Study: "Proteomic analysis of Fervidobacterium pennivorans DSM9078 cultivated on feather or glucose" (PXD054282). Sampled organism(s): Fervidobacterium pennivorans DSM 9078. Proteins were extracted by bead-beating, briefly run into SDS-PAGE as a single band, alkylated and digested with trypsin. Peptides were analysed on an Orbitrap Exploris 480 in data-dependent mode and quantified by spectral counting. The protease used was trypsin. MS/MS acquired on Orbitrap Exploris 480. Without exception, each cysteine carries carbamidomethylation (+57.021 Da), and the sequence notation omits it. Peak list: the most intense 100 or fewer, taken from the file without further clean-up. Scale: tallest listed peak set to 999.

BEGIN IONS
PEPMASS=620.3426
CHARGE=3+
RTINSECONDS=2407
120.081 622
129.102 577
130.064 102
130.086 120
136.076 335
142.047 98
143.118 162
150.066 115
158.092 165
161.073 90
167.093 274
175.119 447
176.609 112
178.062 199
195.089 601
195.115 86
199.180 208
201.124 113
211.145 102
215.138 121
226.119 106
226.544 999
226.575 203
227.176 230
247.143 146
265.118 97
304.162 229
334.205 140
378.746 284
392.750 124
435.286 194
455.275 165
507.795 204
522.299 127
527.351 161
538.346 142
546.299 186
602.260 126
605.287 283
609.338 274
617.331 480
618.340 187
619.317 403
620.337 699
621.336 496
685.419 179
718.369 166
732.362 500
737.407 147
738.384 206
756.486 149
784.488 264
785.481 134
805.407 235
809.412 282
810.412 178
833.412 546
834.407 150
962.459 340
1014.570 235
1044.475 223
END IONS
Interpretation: GRPVKFVIETN(+0.98)AGNTVR - 0.99
Chemical formula: C81H135N25O25 | Intensity explained: 29% | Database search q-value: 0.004 | Protein's organism: Fervidobacterium pennivorans
Fragment matches: [(120.081, "imm F"), (158.092, "y1-NH3"), (175.119, "y1"), (334.205, "b6-H2O²⁺"), (392.750, "b7²⁺"), (538.346, "b5"), (546.299, "y5"), (617.331, "y6"), (618.340, "y6+i"), (685.419, "b6"), (732.362, "y7"), (756.486, "a7"), (784.488, "b7"), (833.412, "y8"), (962.459, "y9")]